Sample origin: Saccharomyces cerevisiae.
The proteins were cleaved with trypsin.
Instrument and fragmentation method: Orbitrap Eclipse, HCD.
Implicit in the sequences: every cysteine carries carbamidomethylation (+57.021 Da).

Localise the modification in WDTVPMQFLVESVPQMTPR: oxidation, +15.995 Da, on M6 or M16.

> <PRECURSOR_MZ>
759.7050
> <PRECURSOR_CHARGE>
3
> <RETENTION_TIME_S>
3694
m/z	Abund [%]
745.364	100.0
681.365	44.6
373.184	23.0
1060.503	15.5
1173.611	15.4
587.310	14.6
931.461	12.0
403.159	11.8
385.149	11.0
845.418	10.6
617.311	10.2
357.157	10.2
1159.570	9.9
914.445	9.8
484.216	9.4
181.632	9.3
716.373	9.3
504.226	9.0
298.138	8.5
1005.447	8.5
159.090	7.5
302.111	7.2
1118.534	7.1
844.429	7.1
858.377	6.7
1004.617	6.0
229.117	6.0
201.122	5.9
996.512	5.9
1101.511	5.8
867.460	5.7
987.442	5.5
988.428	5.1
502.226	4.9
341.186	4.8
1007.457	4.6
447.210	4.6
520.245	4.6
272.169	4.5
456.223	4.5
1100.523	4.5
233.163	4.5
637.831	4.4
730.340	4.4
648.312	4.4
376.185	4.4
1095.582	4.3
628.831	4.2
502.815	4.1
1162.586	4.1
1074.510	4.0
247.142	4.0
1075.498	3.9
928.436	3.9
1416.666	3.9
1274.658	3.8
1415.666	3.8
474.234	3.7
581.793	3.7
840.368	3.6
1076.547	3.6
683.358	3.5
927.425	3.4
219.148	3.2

Site = M16; peptide = WDTVPMQFLVESVPQM[Oxidation]TPR. A modification at M16 accounts for y6++ at 373.184, y6 at 745.364 and y9 at 1060.503, whereas one at M6 does not.

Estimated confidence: 99%
Annotation: 159.090 (imm. W), 201.122 (internal TV), 229.117 (internal VE), 272.169 (y2), 302.111 (b2), 341.186 (y6-CH4SO++), 357.157 (internal PMQ), 373.184 (y6++), 385.149 (b3-H2O), 403.159 (b3), 456.223 (internal VPMQ), 474.234 (a4), 484.216 (b4-H2O), 502.226 (b4), 504.226 (internal PMQF), 617.311 (internal PMQFL), 648.312 (y5), 681.365 (y6-CH4SO), 716.373 (internal PMQFLV), 745.364 (y6), 840.368 (b7-H2O), 844.429 (y7), 858.377 (b7), 867.460 (y8-CH4SO), 931.461 (y8), 987.442 (b8-H2O), 1005.447 (b8), 1060.503 (y9), 1100.523 (b9-H2O), 1118.534 (b9), 1159.570 (y10), 1415.666 (b12-H2O), 1416.666 (b12-H2O isotope)